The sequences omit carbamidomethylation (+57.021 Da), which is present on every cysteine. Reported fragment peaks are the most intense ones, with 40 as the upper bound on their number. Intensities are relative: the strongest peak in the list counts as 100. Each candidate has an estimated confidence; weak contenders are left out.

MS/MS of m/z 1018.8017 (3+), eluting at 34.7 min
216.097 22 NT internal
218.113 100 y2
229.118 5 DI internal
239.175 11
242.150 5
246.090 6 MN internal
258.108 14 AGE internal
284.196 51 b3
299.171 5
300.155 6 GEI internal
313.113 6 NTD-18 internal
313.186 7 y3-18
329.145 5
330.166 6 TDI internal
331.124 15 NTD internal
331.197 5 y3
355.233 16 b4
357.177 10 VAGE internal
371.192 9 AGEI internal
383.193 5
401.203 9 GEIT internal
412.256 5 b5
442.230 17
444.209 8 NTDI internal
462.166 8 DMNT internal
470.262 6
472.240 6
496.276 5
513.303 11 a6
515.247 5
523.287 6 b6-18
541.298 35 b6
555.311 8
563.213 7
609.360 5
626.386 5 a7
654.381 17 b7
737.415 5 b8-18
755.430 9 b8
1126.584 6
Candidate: ALVAGEITADNAAEKTEDMNTTM[+15.9949]NTDIAQ (prob. 0.45); ALVAGEITADNAAEKTEDM[+15.9949]NTTMNTDIAQ (prob. 0.45)

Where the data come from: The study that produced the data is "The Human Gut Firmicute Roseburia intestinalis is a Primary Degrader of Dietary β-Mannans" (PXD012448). The sample comes from Roseburia intestinalis L1-82. Experimental condition: strain: L1-82; genome: PRJNA30005; medium: YCFA with 0.5% glucose; time: mid-exponential phase. Cleavage enzyme: trypsin. Instrument: Q Exactive (fragmentation by HCD).